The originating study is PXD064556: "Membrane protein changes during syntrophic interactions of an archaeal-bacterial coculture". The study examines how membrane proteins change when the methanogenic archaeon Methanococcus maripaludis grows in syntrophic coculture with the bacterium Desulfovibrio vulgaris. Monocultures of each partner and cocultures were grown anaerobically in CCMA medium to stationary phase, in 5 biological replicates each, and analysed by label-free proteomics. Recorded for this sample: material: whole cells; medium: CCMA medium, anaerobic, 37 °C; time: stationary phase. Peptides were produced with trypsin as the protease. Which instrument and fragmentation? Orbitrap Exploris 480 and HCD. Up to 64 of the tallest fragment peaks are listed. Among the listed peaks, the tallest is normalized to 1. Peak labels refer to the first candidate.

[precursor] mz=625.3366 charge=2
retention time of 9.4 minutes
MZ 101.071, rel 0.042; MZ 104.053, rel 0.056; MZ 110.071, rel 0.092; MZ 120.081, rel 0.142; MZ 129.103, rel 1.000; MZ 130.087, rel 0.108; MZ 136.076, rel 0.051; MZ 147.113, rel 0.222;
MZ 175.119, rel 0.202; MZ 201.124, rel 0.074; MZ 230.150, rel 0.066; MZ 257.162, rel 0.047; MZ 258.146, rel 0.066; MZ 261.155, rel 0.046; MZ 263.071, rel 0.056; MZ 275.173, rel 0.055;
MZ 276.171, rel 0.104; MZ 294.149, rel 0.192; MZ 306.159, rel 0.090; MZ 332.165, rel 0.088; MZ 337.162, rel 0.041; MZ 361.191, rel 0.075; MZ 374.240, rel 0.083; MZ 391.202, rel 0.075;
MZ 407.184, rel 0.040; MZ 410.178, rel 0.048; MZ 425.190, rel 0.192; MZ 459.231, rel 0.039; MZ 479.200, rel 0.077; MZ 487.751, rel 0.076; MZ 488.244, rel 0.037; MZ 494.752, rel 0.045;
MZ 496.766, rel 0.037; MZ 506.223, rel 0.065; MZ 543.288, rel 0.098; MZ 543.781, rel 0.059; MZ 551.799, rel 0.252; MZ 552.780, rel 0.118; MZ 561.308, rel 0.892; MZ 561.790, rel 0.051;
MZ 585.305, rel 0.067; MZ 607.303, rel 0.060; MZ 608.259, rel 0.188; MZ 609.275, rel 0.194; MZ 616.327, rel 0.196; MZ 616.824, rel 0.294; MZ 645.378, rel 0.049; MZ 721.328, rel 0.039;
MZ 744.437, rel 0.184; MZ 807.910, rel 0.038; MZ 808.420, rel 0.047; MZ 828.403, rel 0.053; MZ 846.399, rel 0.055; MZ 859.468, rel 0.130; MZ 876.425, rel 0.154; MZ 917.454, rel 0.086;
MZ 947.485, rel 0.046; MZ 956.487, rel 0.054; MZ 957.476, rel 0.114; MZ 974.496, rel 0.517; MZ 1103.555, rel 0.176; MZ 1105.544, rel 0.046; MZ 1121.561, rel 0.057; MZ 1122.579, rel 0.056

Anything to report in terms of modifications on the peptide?
No, there is none to report.

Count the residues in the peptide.
Its length is 10 residues.

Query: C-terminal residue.
Lysine (K)

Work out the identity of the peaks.
imm. Q 101.07
imm. F 120.08
y1-H2O 129.10
y1-NH3 130.09
y1 147.11
y2-H2O 257.16
y2-NH3 258.15
y2 275.17
b2 276.17
b5-H2O^2 294.15
y3 374.24
b3 391.20
y8^2 487.75
b4 506.22
y9-NH3^2 543.29
y9^2 551.80
p-H2O^2 616.33
p-NH3^2 616.82
y5 645.38
y6 744.44
y7 859.47
b7 876.43
y8-H2O 956.49
b8-H2O 957.48
y8 974.50
b9 1103.56

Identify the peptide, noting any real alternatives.
FKDDVRDVQK, 99%

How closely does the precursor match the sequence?
The m/z should be 625.3304 in theory, so the error is +9.9 ppm.

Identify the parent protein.
Translation initiation factor IF-2 (infB, Q72ER1, Nitratidesulfovibrio vulgaris), residues 1038 to 1047.